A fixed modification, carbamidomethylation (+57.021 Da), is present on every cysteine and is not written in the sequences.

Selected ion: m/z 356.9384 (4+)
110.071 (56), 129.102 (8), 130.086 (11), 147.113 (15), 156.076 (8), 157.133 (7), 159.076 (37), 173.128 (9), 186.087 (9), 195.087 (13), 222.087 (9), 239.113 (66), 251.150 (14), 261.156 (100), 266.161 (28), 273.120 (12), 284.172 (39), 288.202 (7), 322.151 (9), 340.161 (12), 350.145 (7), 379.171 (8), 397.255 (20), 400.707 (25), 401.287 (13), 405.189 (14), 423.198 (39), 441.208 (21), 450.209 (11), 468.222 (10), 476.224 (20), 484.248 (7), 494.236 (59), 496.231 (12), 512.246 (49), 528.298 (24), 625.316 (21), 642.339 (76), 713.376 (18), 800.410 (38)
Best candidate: THTTAISANMLHK
Certainty: 99%
Modifications: none
Chemical formula: C60H101N19O19S
Theoretical neutral mass: 1423.7242 Da
Precursor error: +0.2 ppm
Explained intensity: 75%
Backbone bonds with an ion: 11 of 12
Observed mass: 1423.724 Da
Order not fixed by the main ion series: T1-H2
Assigned peaks: 642.339: y5; 239.113: b2; 494.236: b5-H2O; 110.071: imm(H); 512.246: b5; 423.198: b4-H2O; 284.172: y2; 800.410: y7; 159.076: internal-SA; 266.161: y2-H2O; 400.707: y7²⁺; 528.298: y4; 625.316: y5-NH3; 441.208: b4; 397.255: y3; 713.376: y6; 147.113: y1; 251.150: internal-LH; 496.231: internal-NMLH; 273.120: internal-SAN; 340.161: b3; 130.086: y1-NH3; 322.151: b3-H2O; 186.087: internal-AN; 129.102: y1-H2O; 484.248: a5

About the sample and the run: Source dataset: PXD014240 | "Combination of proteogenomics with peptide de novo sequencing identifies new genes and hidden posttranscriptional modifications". Biological source: Sordaria macrospora. Sample details: strain: R19027 (wild type); genotype: wild type; genome: PRJNA391581; material: mycelium; time: 7 days; medium: BMM liquid medium; method: trypsin digestion, pH 8. The proteins underwent trypsin digestion.